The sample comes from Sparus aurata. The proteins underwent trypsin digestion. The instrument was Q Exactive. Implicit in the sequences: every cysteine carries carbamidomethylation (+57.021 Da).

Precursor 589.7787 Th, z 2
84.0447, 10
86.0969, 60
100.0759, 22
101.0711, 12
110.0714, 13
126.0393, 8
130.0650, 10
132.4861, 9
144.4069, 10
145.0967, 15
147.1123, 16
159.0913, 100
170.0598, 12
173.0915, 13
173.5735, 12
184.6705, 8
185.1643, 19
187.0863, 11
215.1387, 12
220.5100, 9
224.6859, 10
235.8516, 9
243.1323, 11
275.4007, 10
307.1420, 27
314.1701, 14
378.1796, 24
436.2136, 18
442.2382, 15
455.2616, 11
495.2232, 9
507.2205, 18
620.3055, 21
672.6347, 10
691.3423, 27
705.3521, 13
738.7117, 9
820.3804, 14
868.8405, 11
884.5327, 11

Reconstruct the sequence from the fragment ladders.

A precursor at m/z 589.7787 with charge 2+ means a neutral mass of 1177.543 Da.

The y-ion series, read from the C-terminus, with a start of 19.018 (water plus a proton):
y1 147.1123: +128.0945 = K
y2 307.1420: +160.0297 = C(+57.02)
y3 378.1796: +71.0376 = A
y4 507.2205: +129.0409 = E
y5 620.3055: +113.0850 = L/I
y6 691.3423: +71.0368 = A
y7 820.3804: +129.0381 = E
Gap from the last y ion to MH+: 358.17 = a gap that this step does not resolve

Partial sequence: <358.17>EALEACK. L = Leu or Ile.

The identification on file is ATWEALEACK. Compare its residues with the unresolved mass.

358.17 Da is ATW, whose residues add up to 358.164.
Calculated mass 1177.544 Da; observed 1177.543 Da.

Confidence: 99%
Matched peaks: [(84.04, "imm E-H2O"), (86.10, "imm L/I"), (145.10, "a2"), (147.11, "y1"), (159.09, "imm W"), (173.09, "b2"), (215.14, "internal-LE-CO"), (243.13, "internal-LE"), (307.14, "y2"), (314.17, "internal-EAL"), (378.18, "y3"), (495.22, "y8-NH3++"), (507.22, "y4"), (620.31, "y5"), (691.34, "y6"), (820.38, "y7")]